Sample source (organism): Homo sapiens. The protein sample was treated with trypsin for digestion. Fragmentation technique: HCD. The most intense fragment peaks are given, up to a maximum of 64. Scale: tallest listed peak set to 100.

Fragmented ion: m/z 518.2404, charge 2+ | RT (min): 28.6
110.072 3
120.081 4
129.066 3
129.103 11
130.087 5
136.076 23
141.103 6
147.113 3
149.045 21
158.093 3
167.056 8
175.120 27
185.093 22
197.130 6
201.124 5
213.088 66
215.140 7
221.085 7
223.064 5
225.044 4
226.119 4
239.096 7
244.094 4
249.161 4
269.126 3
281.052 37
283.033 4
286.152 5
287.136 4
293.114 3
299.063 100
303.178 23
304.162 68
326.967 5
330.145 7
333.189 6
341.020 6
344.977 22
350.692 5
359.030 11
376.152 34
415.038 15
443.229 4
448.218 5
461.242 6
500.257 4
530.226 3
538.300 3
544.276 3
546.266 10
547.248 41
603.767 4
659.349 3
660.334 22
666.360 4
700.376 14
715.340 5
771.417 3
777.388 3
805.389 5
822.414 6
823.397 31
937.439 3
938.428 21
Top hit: PDYLGADQ(deam)R (prob. 99%)
Mods: deamidation on Q8
Chemical formula: C44H66N12O17
Precursor error: -0.6 ppm
Matched intensity: 47%
From protein: 26S proteasome regulatory subunit 7 (PSMC2, P35998)
Location: 2-10
Fragment matches:
- 129.066: internal GA
- 136.076: imm Y
- 158.093: y1-17
- 175.120: y1
- 185.093: a2
- 213.088: b2
- 244.094: internal GAD
- 286.152: y2-18
- 287.136: y2-17
- 304.162: y2
- 376.152: b3
- 530.226: y5-17
- 547.248: y5
- 660.334: y6
- 805.389: y7-18
- 823.397: y7
- 938.428: y8